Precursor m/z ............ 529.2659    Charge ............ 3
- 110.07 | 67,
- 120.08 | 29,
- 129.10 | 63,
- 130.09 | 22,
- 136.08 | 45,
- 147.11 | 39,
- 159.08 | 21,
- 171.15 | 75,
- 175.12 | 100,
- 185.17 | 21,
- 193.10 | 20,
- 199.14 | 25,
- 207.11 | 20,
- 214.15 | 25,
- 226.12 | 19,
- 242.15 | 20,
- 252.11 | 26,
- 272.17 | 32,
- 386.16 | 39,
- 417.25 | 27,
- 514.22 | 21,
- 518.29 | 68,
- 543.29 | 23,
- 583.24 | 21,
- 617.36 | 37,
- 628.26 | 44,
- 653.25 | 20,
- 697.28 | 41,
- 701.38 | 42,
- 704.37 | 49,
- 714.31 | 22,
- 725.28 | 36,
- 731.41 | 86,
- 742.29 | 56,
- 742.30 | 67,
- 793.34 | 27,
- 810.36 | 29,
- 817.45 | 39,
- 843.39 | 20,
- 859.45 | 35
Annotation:
- 175.12: y1 +R
- 417.25: y3 +LE
- 518.29: y4 +T
- 617.36: y5 +V
- 731.41: y6 +N
- 386.16: b3 +(pyro)-QHH
- 514.22: b4 +Q
- 628.26: b5 +N
- 742.30: b6 +N
- 725.28: b6-NH3
- 714.31: a6
- 110.07: H immonium
Top candidate: (pyro)-QHHQNNINVTLER (99%)
Mods: cyclisation to pyroglutamate on the N-terminus
Elemental formula: C66H104N24O22
Monoisotopic mass: 1584.7757 Da
Precursor error: +0.1 ppm
Bonds covered: 9 of 12
Precursor neutral mass: 1584.776 Da

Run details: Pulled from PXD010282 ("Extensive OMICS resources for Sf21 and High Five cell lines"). The study covers Spodoptera frugiperda and Trichoplusia ni. Sample details: strain: Sf21; material: cells; extract: tryptic peptides, high pH reversed-phase prefractionated; method: MaxQuant Andromeda peak list, HCD FTMS. The proteins underwent trypsin digestion. Peaks come from MaxQuant's processed lists, in which most multiply charged fragments are given as 1+.